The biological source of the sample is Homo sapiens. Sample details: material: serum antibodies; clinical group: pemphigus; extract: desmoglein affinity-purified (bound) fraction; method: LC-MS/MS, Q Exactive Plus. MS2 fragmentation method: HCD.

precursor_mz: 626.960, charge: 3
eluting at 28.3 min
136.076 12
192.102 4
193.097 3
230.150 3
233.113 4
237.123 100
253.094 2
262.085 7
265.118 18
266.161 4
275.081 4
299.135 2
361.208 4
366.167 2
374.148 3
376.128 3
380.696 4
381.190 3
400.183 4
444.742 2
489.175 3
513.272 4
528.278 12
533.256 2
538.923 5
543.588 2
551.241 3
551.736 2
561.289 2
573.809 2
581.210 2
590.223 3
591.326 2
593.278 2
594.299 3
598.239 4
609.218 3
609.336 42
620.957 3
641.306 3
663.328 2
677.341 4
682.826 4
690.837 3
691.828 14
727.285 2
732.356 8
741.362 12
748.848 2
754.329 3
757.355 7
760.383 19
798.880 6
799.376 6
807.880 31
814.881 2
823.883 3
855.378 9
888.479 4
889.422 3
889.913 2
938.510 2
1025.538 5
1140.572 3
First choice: TYTC(cam)NVDHKPSNTKVD (firm)
PTMs: carbamidomethylation on C4; Intensity explained: 69%; Neutral mass: 1877.858 Da
Peak assignments: 136.076 -> imm(Y), 230.150 -> int. TK, 233.113 -> y(2), 237.123 -> a(2), 253.094 -> int. DH, 262.085 -> int. TC(cam), 265.118 -> b(2), 266.161 -> int. HK, 275.081 -> int. C(cam)N, 299.135 -> int. PSN, 361.208 -> y(3), 366.167 -> b(3), 374.148 -> int. C(cam)NV, 376.128 -> int. TC(cam)N, 380.696 -> y(7)++, 381.190 -> int. DHK, 400.183 -> int. PSNT, 444.742 -> y(8)++, 489.175 -> int. C(cam)NVD, 513.272 -> y(9)++, 528.278 -> int. PSNTK, 538.923 -> y(14)+++, 551.241 -> b(9)-H2O++, 551.736 -> b(9)-NH3++, 593.278 -> y(15)+++, 620.957 -> p-H2O+++, 663.328 -> y(6), 677.341 -> y(12)++, 748.848 -> y(13)-NH3++, 757.355 -> y(13)++, 760.383 -> y(7), 798.880 -> y(14)-H2O++, 799.376 -> y(14)-H2O++ isotope, 807.880 -> y(14)++, 814.881 -> b(14)-H2O++, 823.883 -> b(14)++, 888.479 -> y(8), 1025.538 -> y(9), 1140.572 -> y(10)